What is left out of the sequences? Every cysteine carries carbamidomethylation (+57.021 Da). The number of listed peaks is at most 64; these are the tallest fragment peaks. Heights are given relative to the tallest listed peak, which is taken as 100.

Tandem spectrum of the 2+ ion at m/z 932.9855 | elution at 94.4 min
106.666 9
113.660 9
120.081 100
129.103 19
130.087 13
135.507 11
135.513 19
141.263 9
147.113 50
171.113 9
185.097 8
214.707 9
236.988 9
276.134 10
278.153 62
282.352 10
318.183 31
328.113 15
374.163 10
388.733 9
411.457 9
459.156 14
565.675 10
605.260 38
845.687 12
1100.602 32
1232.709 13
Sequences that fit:
#1 IGFFQGDIRLLPDDMK, fairly high
Chemical formula: C85H133N21O24S; Theoretical neutral mass: 1863.9553 Da; Precursor mass error: +0.6 ppm; Bond coverage: 5 of 15; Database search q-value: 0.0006; Protein: Long-chain-fatty-acid--CoA ligase 5 (Acsl5, Q8JZR0); Position in protein: 326-341; Protein's organism: Mus musculus; Order not shown by the fragments: I1-G2, F4-L11, P12-D14
Assigned peaks:
120.081 → imm F
129.103 → y1-H2O
130.087 → y1-NH3
147.113 → y1
171.113 → b2
276.134 → internal-FQ
278.153 → y2
318.183 → b3
328.113 → internal-PDD
459.156 → internal-PDDM
605.260 → y5

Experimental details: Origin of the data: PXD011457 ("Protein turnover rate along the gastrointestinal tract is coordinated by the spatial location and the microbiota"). Derived from Mus musculus. The enzyme used for digestion was trypsin. Acquired with HCD fragmentation.